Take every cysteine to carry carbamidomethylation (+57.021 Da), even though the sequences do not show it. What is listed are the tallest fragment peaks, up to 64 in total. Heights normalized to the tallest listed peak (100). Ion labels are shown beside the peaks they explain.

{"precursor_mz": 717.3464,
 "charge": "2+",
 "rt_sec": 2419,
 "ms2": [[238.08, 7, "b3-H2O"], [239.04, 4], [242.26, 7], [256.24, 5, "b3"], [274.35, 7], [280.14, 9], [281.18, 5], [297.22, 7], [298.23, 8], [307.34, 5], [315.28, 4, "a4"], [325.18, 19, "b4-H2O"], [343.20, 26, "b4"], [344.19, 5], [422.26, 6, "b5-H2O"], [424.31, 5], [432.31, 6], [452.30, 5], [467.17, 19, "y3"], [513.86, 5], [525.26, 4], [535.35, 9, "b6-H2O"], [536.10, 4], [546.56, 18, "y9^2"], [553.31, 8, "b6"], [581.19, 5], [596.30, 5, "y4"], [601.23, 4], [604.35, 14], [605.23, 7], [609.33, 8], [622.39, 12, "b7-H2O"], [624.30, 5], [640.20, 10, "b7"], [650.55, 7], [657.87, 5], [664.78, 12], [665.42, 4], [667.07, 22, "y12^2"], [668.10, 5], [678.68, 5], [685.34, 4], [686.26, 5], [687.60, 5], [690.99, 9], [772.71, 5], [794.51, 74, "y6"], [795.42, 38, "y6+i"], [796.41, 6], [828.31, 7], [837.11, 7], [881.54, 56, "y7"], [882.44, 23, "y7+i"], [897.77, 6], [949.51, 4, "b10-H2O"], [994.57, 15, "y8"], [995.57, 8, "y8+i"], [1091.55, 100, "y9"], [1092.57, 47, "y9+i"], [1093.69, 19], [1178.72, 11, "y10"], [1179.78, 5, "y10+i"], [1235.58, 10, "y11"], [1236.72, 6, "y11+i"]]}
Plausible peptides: {"TPGSPLSPTEYER": "high"}
Formula: C62H96N16O23
Calculated mass: 1432.6834 Da
Cleavages seen: 9 of 12
Measured neutral mass: 1432.678 Da
Specificity: one end was not made by the enzyme
Order not fixed by the main ion series: P8-T9, Y11-R13

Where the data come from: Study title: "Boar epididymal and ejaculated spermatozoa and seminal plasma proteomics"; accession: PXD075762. This one is from Sus scrofa domesticus. Sample details: strain: Pietrain; material: epididymal spermatozoa; health: mature fertile; fraction: gel band 18; extract: SDS extraction, SDS-PAGE in-gel tryptic digest. The peptides come from proteins digested with trypsin. Measured on LTQ Orbitrap Velos (CID). Fragment m/z values are accurate only to about 0.5.